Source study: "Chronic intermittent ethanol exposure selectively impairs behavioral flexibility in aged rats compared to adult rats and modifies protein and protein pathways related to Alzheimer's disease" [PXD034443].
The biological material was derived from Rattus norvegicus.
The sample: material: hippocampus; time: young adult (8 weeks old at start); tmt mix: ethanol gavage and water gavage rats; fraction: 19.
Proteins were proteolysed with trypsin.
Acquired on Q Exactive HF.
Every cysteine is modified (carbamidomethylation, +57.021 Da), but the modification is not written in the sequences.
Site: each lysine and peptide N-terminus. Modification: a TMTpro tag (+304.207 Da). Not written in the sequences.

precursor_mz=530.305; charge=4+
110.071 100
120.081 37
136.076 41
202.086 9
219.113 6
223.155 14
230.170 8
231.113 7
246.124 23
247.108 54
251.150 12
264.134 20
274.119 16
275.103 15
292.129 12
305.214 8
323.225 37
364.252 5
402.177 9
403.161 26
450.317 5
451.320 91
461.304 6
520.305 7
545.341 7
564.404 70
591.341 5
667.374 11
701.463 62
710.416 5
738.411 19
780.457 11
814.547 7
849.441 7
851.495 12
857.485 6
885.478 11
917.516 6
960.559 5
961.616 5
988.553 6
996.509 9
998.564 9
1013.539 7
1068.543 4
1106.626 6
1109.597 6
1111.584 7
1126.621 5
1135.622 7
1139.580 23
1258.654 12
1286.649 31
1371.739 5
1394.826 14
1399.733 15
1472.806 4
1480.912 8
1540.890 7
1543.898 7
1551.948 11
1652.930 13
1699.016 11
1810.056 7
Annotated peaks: imm H = 110.071; imm F = 120.081; imm Y = 136.076; internal FA = 219.113; internal LH-28 = 223.155; internal LH = 251.150; internal YQ-28 = 264.134; internal YQ = 292.129; cleaved tag = 305.214; y1 = 451.320; y7(2+) = 545.341; y2 = 564.404; y3 = 701.463; y4 = 814.547; y5 = 961.616; b7-18 = 1068.543; b8-18 = 1139.580; b9-18 = 1286.649; b10-18 = 1399.733
Ranked matches:
1) QYQFASGAFLHIK - firm, 99%
Modified residues: only the fixed ones
Theoretical neutral mass: 2117.1919 Da
Matched intensity: 54%
Bonds covered: 6 of 12
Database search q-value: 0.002